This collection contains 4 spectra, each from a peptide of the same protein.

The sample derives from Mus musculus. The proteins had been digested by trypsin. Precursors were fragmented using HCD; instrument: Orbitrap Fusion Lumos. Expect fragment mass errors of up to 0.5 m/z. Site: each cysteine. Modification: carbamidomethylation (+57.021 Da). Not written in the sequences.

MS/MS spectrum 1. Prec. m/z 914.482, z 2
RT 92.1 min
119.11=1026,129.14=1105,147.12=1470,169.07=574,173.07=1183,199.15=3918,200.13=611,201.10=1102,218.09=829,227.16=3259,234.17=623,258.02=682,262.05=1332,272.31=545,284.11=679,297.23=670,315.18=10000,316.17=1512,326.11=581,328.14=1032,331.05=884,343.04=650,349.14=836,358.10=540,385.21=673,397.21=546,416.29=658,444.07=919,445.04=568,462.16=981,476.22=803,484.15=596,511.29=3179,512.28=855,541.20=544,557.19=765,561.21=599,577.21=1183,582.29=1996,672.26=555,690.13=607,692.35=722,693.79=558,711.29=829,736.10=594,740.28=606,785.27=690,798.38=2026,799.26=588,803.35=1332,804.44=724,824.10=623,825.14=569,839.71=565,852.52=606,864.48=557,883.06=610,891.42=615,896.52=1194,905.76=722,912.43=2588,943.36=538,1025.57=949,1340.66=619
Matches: {"LITCSLDLNSEAPVPAK": "firm"}
Assignments:
119.11=1026 (?),129.14=1105 (y1-18),147.12=1470 (y1),169.07=574 (?),173.07=1183 (?),199.15=3918 (a2),200.13=611 (?),201.10=1102 (y2-17),218.09=829 (y2),227.16=3259 (b2),234.17=623 (?),258.02=682 (?),262.05=1332 (?),272.31=545 (?),284.11=679 (?),297.23=670 (y3-18),315.18=10000 (y3),316.17=1512 (?),326.11=581 (?),328.14=1032 (b3),331.05=884 (?),343.04=650 (?),349.14=836 (?),358.10=540 (?),385.21=673 (?),397.21=546 (y4-17),416.29=658 (?),444.07=919 (?),445.04=568 (?),462.16=981 (?),476.22=803 (?),484.15=596 (?),511.29=3179 (y5),512.28=855 (y5 M+1),541.20=544 (?),557.19=765 (b5-18),561.21=599 (?),577.21=1183 (?),582.29=1996 (y6),672.26=555 (?),690.13=607 (?),692.35=722 (?),693.79=558 (?),711.29=829 (y7),736.10=594 (?),740.28=606 (?),785.27=690 (b7-18),798.38=2026 (y8),799.26=588 (y8 M+1),803.35=1332 (b7),804.44=724 (b7 M+1),824.10=623 (?),825.14=569 (?),839.71=565 (?),852.52=606 (?),864.48=557 (?),883.06=610 (?),891.42=615 (?),896.52=1194 (?),905.76=722 (?),912.43=2588 (y9),943.36=538 (?),1025.57=949 (y10),1340.66=619 (y13)

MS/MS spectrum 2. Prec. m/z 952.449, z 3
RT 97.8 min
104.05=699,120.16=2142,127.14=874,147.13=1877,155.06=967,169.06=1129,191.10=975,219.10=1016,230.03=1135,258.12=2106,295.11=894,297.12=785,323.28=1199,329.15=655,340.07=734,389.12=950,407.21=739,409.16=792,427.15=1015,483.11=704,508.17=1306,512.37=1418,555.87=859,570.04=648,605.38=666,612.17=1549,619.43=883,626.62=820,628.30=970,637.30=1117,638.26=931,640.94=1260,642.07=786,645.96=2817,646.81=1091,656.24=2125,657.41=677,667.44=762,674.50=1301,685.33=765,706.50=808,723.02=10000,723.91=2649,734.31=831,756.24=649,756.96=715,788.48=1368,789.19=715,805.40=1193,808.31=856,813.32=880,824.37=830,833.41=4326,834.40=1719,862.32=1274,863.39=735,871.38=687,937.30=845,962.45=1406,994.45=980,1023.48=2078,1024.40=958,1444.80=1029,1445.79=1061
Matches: {"FAGAATHPAQAPCMPGPACEPVETFLK": "firm"}
Assignments:
104.05=699 (imm. M),120.16=2142 (?),127.14=874 (?),147.13=1877 (y1),155.06=967 (?),169.06=1129 (?),191.10=975 (a2),219.10=1016 (b2),230.03=1135 (?),258.12=2106 (b3-18),295.11=894 (?),297.12=785 (?),323.28=1199 (?),329.15=655 (b4-18),340.07=734 (?),389.12=950 (y3-18),407.21=739 (y3),409.16=792 (?),427.15=1015 (?),483.11=704 (?),508.17=1306 (y4),512.37=1418 (b11^2),555.87=859 (?),570.04=648 (?),605.38=666 (?),612.17=1549 (?),619.43=883 (?),626.62=820 (?),628.30=970 (a7),637.30=1117 (y5),638.26=931 (?),640.94=1260 (b13^2),642.07=786 (?),645.96=2817 (y11^2),646.81=1091 (?),656.24=2125 (b7),657.41=677 (b7 M+1),667.44=762 (?),674.50=1301 (y12^2),685.33=765 (?),706.50=808 (b14^2),723.02=10000 (y13^2),723.91=2649 (?),734.31=831 (?),756.24=649 (?),756.96=715 (?),788.48=1368 (y14^2),789.19=715 (?),805.40=1193 (?),808.31=856 (?),813.32=880 (y22^3),824.37=830 (b9),833.41=4326 (y7),834.40=1719 (y7 M+1),862.32=1274 (?),863.39=735 (?),871.38=687 (?),937.30=845 (?),962.45=1406 (y8),994.45=980 (?),1023.48=2078 (b11),1024.40=958 (b11 M+1),1444.80=1029 (y13),1445.79=1061 (y13 M+1)

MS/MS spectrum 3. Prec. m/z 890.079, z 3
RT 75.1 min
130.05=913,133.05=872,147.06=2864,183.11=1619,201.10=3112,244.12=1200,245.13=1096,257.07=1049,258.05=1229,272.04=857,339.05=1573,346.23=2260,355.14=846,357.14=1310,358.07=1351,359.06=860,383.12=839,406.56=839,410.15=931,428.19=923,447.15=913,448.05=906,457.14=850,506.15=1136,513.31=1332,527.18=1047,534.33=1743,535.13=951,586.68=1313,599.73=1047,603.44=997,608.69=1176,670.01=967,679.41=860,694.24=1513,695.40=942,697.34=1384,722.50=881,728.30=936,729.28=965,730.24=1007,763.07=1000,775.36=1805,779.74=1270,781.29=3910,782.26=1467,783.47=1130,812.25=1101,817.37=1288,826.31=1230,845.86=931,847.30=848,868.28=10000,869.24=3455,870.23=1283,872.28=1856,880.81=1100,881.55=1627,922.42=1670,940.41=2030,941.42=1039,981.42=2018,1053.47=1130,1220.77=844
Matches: {"EVQALRDQLCTEDELSSCSTAQK": "firm"}
Assignments:
130.05=913 (y1-17),133.05=872 (?),147.06=2864 (y1),183.11=1619 (?),201.10=3112 (a2),244.12=1200 (?),245.13=1096 (?),257.07=1049 (y2-18),258.05=1229 (y2-17),272.04=857 (?),339.05=1573 (?),346.23=2260 (y3),355.14=846 (?),357.14=1310 (b3),358.07=1351 (?),359.06=860 (?),383.12=839 (?),406.56=839 (?),410.15=931 (b4-18),428.19=923 (b4),447.15=913 (y4),448.05=906 (?),457.14=850 (?),506.15=1136 (?),513.31=1332 (?),527.18=1047 (?),534.33=1743 (y5),535.13=951 (?),586.68=1313 (?),599.73=1047 (?),603.44=997 (?),608.69=1176 (?),670.01=967 (?),679.41=860 (?),694.24=1513 (y6),695.40=942 (?),697.34=1384 (b6),722.50=881 (b12^2),728.30=936 (y13^2),729.28=965 (?),730.24=1007 (?),763.07=1000 (?),775.36=1805 (?),779.74=1270 (b13^2),781.29=3910 (y7),782.26=1467 (y7 M+1),783.47=1130 (?),812.25=1101 (?),817.37=1288 (?),826.31=1230 (?),845.86=931 (?),847.30=848 (?),868.28=10000 (y8),869.24=3455 (y8 M+1),870.23=1283 (?),872.28=1856 (?),880.81=1100 (?),881.55=1627 (?),922.42=1670 (b8-18),940.41=2030 (b8),941.42=1039 (b8 M+1),981.42=2018 (y9),1053.47=1130 (b9),1220.77=844 (y21^2)

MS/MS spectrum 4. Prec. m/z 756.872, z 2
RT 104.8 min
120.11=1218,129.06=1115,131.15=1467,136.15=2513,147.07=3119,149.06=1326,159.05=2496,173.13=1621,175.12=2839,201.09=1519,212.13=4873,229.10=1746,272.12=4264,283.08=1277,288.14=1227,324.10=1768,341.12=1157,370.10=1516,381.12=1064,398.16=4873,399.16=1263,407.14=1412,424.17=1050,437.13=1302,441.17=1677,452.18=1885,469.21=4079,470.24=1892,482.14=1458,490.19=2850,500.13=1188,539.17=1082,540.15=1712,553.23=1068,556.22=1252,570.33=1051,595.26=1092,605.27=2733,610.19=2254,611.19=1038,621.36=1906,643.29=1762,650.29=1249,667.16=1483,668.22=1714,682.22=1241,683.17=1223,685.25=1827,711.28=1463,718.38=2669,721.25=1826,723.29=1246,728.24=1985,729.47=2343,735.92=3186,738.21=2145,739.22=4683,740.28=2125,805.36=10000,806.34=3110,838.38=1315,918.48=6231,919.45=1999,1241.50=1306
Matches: {"TGIYCLSLDSLDR": "firm"}
Assignments:
120.11=1218 (?),129.06=1115 (?),131.15=1467 (a2),136.15=2513 (imm. Y),147.07=3119 (?),149.06=1326 (?),159.05=2496 (b2),173.13=1621 (?),175.12=2839 (y1),201.09=1519 (?),212.13=4873 (?),229.10=1746 (?),272.12=4264 (b3),283.08=1277 (?),288.14=1227 (?),324.10=1768 (?),341.12=1157 (?),370.10=1516 (?),381.12=1064 (?),398.16=4873 (?),399.16=1263 (?),407.14=1412 (a4),424.17=1050 (?),437.13=1302 (?),441.17=1677 (?),452.18=1885 (?),469.21=4079 (?),470.24=1892 (?),482.14=1458 (?),490.19=2850 (y4),500.13=1188 (?),539.17=1082 (?),540.15=1712 (?),553.23=1068 (?),556.22=1252 (?),570.33=1051 (?),595.26=1092 (b5),605.27=2733 (y5),610.19=2254 (?),611.19=1038 (?),621.36=1906 (y10^2),643.29=1762 (?),650.29=1249 (?),667.16=1483 (?),668.22=1714 (?),682.22=1241 (?),683.17=1223 (?),685.25=1827 (?),711.28=1463 (?),718.38=2669 (y6),721.25=1826 (?),723.29=1246 (?),728.24=1985 (?),729.47=2343 (?),735.92=3186 (?),738.21=2145 (?),739.22=4683 (?),740.28=2125 (?),805.36=10000 (y7),806.34=3110 (y7 M+1),838.38=1315 (?),918.48=6231 (y8),919.45=1999 (y8 M+1),1241.50=1306 (y10)

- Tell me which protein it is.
  Fanconi anemia core complex-associated protein 100 (Faap100, A2ACJ2).

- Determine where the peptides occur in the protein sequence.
  TGIYCLSLDSLDR (83-95), LITCSLDLNSEAPVPAK (427-443), FAGAATHPAQAPCMPGPACEPVETFLK (653-679), EVQALRDQLCTEDELSSCSTAQK (841-863).

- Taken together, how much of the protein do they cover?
  80 of 879 residues, which is 9%.